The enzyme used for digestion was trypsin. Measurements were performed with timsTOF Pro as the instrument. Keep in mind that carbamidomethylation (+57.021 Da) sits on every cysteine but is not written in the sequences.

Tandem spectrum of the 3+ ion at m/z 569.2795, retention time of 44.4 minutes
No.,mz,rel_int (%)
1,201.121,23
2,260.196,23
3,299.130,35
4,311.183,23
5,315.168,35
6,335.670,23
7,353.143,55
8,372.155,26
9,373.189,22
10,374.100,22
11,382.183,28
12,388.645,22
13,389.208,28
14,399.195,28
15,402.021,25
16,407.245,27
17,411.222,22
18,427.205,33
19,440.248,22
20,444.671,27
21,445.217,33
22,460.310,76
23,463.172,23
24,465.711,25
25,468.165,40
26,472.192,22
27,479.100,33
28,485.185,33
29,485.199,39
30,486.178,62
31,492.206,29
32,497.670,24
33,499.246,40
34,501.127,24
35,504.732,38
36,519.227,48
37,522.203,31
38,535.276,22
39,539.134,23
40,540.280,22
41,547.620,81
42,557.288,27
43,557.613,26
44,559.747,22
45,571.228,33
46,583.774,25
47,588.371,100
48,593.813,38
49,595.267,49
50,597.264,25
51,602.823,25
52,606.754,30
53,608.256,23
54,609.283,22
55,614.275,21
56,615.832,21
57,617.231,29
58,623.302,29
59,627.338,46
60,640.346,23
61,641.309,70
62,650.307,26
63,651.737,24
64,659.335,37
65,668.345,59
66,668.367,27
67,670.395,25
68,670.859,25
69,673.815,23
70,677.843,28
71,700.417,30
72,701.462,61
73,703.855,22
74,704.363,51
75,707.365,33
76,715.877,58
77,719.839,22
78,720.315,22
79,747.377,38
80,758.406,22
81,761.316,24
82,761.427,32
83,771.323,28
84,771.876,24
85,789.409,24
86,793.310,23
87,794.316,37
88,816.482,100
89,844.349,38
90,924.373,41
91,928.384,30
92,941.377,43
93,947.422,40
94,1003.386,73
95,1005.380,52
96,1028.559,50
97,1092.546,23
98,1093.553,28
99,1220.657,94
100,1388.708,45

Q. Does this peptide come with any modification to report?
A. Yes. What should be reported: cyclisation to pyroglutamate on the N-terminus and oxidation on M7.

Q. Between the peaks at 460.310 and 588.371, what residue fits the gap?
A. gap=128.061; residue=glutamine (Q); residue mass=128.059

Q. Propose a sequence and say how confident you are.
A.
1. [-17.0265]-QTSADKM[+15.9949]EDLQSLLK (0.99)

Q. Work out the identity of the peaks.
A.
260.20,y2
299.13,b6-NH3(2+)
315.17,internal ADK
353.14,b4-H2O
372.16,b7-H2O(2+)
460.31,y4
468.17,b5-H2O
486.18,b5
559.75,b10(2+)
588.37,y5
614.28,b6
659.34,y11-H2O(2+)
668.35,y11(2+)
701.46,y6
703.86,y12(2+)
747.38,y13(2+)
761.32,b7
816.48,y7
941.38,b9-CH4SO
1005.38,b9
1028.56,y9-CH4SO
1092.55,y9
1093.55,y9 13C
1220.66,y10
1388.71,y12-H2O